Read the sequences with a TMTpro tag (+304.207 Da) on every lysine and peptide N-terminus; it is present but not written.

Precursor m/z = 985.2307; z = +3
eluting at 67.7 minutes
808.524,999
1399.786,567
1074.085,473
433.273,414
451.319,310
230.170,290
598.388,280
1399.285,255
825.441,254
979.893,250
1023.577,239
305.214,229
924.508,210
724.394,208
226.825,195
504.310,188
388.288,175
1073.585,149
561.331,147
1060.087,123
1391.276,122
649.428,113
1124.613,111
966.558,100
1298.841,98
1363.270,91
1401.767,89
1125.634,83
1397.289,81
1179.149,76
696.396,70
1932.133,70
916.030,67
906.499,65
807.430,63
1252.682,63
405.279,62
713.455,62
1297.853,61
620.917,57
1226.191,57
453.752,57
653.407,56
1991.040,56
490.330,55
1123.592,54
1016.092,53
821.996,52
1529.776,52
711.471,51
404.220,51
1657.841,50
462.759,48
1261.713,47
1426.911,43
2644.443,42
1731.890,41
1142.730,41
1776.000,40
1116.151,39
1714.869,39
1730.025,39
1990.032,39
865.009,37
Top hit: QAGYTVVTTSSEQGKPLFK [0.99]
Mods: only the fixed ones; Calculated mass: 2952.6742 Da; Error: -1.3 ppm; Intensity explained: 50%; Bond coverage: 15 of 18; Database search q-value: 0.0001; Neutral mass: 2952.670 Da; Order not shown by the fragments: S10-E12
Fragment assignments: y1 (451.319); y2 (598.388); y3 (711.471); y4 (808.524); y5++ (620.917); y6 (1297.853); y6++ (649.428); y7++ (713.455); y10++ (865.009); b1 (433.273); b2 (504.310); b3 (561.331); b4 (724.394); b5 (825.441); b6 (924.508); b7 (1023.577); b15++ (1073.585); b5-H2O (807.430); b6-H2O (906.499); a1 (405.279); a4 (696.396); int GK (490.330); tag ion (305.214)

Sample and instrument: Cleaved with trypsin. Mass spectrometer: Orbitrap Fusion Lumos.